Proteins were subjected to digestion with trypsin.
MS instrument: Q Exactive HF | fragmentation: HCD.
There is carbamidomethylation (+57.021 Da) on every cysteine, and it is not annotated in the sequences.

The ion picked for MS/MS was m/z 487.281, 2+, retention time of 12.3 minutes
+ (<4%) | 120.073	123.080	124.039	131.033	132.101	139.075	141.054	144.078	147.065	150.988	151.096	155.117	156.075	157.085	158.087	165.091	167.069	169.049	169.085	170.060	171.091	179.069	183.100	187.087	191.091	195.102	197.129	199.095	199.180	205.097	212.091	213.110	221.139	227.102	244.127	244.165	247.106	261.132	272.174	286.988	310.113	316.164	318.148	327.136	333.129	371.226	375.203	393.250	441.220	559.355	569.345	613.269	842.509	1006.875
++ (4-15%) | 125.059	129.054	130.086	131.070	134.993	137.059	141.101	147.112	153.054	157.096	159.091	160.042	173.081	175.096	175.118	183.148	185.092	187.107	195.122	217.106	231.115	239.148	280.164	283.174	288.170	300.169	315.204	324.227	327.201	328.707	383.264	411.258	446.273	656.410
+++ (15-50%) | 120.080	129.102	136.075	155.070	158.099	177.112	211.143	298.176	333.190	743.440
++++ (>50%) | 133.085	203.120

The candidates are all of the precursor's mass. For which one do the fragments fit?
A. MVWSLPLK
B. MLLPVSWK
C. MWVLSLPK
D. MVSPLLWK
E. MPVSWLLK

Answer: D

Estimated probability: 0.99
Interpreted peaks:
y1-H2O: 129.10
y1-NH3: 130.09
y1: 147.11
immonium W: 159.09
a2: 203.12
b2: 231.12
internal SPL-H2O: 280.16
internal SPL: 298.18
y2-NH3: 316.16
b3: 318.15
internal PLL: 324.23
y5++: 328.71
y2: 333.19
internal SPLL: 411.26
y3: 446.27
y4: 559.36
y5: 656.41
y6: 743.44
y7: 842.51